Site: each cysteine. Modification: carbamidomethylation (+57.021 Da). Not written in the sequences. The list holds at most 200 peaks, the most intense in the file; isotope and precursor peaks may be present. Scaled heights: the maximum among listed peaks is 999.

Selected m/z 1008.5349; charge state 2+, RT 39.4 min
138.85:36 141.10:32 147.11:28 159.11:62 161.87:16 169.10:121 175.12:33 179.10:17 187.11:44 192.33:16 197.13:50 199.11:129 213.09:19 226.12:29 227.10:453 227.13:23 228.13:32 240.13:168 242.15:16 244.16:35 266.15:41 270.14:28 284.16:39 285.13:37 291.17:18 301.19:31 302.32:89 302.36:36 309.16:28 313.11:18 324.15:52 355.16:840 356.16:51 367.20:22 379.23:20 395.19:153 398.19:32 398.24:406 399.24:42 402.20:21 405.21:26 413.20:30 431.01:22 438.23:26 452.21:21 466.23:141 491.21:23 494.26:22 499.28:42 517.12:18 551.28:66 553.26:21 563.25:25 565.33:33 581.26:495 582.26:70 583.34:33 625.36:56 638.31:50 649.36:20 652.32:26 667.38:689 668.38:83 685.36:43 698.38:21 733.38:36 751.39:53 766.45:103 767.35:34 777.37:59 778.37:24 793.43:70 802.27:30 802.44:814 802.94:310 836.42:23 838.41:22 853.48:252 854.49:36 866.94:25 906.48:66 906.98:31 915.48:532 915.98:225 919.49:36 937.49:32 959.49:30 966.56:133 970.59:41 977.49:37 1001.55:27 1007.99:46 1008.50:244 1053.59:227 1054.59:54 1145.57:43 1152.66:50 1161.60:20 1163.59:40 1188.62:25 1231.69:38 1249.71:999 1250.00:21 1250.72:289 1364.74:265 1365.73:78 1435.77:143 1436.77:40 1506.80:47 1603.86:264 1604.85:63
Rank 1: SVPEPAADPVSLSVPATPGPK
Probability: 0.99
Modifications: none; Chemical formula: C90H146N22O30; Monoisotopic mass: 2015.0575 Da; Precursor error: -1.1 ppm; Share of listed intensity explained: 84%; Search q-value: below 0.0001
Assigned peaks: 147.11 [y(1)] | 244.16 [y(2)] | 301.19 [y(3)] | 398.24 [y(4)] | 499.28 [y(5)] | 667.38 [y(7)] | 766.45 [y(8)] | 853.48 [y(9)] | 966.56 [y(10)] | 1053.59 [y(11)] | 1152.66 [y(12)] | 1249.71 [y(13)] | 625.36 [y(13) 2+] | 1364.74 [y(14)] | 1435.77 [y(15)] | 1506.80 [y(16)] | 1603.86 [y(17)] | 802.44 [y(17) 2+] | 866.94 [y(18) 2+] | 915.48 [y(19) 2+] | 187.11 [b(2)] | 284.16 [b(3)] | 413.20 [b(4)] | 652.32 [b(7)] | 767.35 [b(8)] | 1163.59 [b(12)] | 649.36 [y(7)-H2O] | 1231.69 [y(13)-H2O] | 793.43 [y(17)-H2O 2+] | 906.48 [y(19)-H2O 2+] | 169.10 [b(2)-H2O] | 266.15 [b(3)-H2O] | 395.19 [b(4)-H2O] | 1145.57 [b(12)-H2O] | 159.11 [a(2)] | 197.13 [internal VP] | 199.11 [internal TP] | 213.09 [internal DP] | 227.10 [internal PE] | 240.13 [internal PAA] | 270.14 [internal PAT] | 324.15 [internal PEP] | 355.16 [internal PAAD] | 367.20 [internal PATP] | 452.21 [internal PAADP] | 466.23 [internal PEPAA] | 551.28 [internal PAADPV] | 581.26 [internal PEPAAD] | 583.34 [internal PVSLSV] | 356.16 [internal PAAD M+1] | 399.24 [y(4) M+1] | 582.26 [internal PEPAAD M+1] | 668.38 [y(7) M+1] | 802.94 [y(17) 2+ M+1] | 906.98 [y(19)-H2O 2+ M+1] | 915.98 [y(19) 2+ M+1] | 1054.59 [y(11) M+1] | 1250.72 [y(13) M+1] | 1436.77 [y(15) M+1]

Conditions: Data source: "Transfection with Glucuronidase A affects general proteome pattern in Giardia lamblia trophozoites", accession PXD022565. The sample was taken from Giardia duodenalis assemblage B. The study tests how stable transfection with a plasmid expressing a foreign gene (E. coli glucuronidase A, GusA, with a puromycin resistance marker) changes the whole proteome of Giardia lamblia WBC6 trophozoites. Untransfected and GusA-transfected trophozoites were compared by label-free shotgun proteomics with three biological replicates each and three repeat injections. Trophozoite pellets lysed in 8 M urea, reduced, alkylated, acetone precipitated, trypsin digested; 500 ng injected in triplicate on EASY-nLC 1000 C18 60 min gradient, Q Exactive HF, top-15 data-dependent acquisition. Sample conditions: strain: WBC6; material: trophozoites; genotype: wild type (untransfected); medium: modified TYI-S-33. Proteolytic enzyme: trypsin. How were the spectra acquired? On Q Exactive HF, using HCD.